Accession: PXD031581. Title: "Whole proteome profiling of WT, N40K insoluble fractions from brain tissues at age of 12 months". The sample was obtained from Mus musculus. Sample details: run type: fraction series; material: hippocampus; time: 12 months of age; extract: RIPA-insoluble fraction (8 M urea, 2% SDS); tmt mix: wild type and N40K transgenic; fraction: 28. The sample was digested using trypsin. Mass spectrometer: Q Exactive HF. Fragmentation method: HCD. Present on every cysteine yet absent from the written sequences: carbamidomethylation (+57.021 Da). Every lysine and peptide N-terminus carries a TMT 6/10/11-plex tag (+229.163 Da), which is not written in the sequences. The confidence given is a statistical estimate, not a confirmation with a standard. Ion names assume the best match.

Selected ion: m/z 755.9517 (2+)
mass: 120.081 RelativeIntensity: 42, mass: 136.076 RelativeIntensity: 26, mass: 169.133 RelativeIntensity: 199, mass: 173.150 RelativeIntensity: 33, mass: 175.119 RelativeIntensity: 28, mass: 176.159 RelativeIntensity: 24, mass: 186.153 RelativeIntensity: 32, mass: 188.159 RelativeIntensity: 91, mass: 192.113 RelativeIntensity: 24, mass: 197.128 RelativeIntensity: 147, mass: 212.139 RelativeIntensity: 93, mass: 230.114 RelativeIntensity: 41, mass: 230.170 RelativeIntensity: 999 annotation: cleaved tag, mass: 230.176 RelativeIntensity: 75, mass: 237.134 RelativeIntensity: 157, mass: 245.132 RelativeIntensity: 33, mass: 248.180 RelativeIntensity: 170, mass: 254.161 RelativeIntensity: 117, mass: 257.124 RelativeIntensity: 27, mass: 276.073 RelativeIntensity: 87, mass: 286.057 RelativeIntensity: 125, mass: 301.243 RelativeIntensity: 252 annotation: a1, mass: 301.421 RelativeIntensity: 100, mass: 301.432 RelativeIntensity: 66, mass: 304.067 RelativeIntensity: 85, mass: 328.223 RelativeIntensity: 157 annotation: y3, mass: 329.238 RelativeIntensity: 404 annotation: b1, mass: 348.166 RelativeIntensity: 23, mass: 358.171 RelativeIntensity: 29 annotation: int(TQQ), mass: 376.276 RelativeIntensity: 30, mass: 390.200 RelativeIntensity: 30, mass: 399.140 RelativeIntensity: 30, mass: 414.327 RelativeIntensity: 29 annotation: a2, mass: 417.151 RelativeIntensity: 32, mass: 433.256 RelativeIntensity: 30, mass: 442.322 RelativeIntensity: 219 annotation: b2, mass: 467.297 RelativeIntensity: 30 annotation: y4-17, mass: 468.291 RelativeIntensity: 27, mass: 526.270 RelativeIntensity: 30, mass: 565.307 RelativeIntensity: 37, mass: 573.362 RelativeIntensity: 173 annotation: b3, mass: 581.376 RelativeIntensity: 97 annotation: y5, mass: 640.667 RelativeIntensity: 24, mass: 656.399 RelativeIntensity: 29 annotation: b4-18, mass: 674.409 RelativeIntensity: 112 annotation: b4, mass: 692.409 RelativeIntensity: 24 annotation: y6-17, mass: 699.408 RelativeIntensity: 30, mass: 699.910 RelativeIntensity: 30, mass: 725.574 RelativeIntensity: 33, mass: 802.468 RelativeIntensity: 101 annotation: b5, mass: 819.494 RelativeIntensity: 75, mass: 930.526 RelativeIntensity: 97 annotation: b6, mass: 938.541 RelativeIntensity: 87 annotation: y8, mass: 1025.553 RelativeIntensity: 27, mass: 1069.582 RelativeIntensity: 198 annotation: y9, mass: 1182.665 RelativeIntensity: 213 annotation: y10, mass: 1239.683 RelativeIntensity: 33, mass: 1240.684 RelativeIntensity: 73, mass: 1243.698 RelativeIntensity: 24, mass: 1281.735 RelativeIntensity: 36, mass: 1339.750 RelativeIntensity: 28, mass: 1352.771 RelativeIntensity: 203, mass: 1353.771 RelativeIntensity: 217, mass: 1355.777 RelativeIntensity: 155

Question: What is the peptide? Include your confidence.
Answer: {"VLMTQQPRPVL": "99%"}

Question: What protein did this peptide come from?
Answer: H/ACA ribonucleoprotein complex subunit 3 (Nop10, Q9CQS2), residues 54 to 64.

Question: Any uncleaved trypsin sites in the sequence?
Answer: Missed sites: 0.

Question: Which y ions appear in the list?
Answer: y3, y5, y8, y9 and y10.